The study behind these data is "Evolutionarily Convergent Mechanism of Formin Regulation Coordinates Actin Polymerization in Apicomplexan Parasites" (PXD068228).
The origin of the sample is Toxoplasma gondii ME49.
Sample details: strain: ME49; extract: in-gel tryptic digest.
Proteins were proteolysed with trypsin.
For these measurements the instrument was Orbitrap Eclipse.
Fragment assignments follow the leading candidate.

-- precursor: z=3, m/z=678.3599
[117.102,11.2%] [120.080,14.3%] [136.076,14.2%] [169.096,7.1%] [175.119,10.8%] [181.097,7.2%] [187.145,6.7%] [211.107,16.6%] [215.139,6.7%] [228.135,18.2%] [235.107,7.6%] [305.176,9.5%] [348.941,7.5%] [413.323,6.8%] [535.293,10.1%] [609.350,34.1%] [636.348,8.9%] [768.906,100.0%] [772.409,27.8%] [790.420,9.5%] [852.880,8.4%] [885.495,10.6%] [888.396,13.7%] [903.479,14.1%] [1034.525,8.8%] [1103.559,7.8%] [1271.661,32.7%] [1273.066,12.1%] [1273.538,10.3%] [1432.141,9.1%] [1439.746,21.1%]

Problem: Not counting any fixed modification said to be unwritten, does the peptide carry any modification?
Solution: No modification to report.

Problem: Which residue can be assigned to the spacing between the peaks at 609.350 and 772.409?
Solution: The interval measures 163.059 and matches tyrosine (Y), residue mass 163.063.

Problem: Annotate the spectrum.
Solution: y14^2+ 768.906 | y5 609.350 | y11 1271.661 | y6 772.409 | y13 1439.746 | b2 228.135 | b2-17 211.107 | imm Y 136.076 | y17^2+ 903.479 | y1 175.119 | y7 885.495 | y5^2+ 305.176 | y9 1103.559 | int AP 169.096

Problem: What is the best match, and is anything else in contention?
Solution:
1. VQPTAPPAPASMLYPSLHR (confidence 99%)

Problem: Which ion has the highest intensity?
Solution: The ion y14^2+ gives the peak at m/z 768.906; it corresponds to the last 14 residues (PPAPASMLYPSLHR), charge 2+.

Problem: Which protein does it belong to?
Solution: Dense granule protein GRA14 (GRA14, A0A125YK96), residues 382 to 400.